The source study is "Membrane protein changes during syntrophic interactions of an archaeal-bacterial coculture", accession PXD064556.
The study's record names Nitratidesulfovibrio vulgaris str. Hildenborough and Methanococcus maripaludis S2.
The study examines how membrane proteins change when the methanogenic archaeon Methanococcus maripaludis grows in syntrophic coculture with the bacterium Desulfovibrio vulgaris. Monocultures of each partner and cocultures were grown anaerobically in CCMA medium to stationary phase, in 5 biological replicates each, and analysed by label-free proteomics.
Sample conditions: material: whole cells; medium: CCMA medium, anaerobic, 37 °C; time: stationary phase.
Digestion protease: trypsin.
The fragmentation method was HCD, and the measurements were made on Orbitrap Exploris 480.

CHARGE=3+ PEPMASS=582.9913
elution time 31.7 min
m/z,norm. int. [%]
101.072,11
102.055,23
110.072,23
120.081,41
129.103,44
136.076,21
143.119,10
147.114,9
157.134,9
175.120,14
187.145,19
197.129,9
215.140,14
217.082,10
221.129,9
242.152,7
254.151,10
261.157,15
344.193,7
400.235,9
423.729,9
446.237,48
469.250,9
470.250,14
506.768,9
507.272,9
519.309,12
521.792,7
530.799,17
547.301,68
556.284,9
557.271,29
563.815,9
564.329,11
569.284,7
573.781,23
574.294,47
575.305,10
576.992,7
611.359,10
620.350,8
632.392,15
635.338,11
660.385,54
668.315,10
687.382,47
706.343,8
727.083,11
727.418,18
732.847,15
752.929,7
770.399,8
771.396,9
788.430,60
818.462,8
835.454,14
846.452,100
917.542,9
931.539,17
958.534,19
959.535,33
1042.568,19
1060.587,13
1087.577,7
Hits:
#1 RGVSFLEGLTLQGQNK [0.99]
Modifications: none
Chemical formula: C76H127N23O24
Monoisotopic mass: 1745.9424 Da
Mass error: +5.5 ppm
Bonds covered: 11 of 15
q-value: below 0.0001
Taxon: Nitratidesulfovibrio vulgaris
Stretches of unproven order: R1-S4, G13-Q14
Peaks accounted for: 147.114: y1; 261.157: y2; 446.237: y4; 574.294: y5; 687.382: y6; 344.193: y6++; 788.430: y7; 958.534: y9; 1087.577: y10; 400.235: b4; 547.301: b5; 660.385: b6; 846.452: b8; 423.729: b8++; 959.535: b9; 1060.587: b10; 530.799: b10++; 129.103: y1-H2O; 557.271: y5-NH3; 771.396: y7-NH3; 1042.568: b10-H2O; 521.792: b10-H2O++; 519.309: a5; 632.392: a6; 931.539: a9; 576.992: precursor-H2O+++; 187.145: int(LT-CO); 197.129: int(LT-H2O); 215.140: int(LT); 242.152: int(LQ); 101.072: Q immonium; 102.055: E immonium; 120.081: F immonium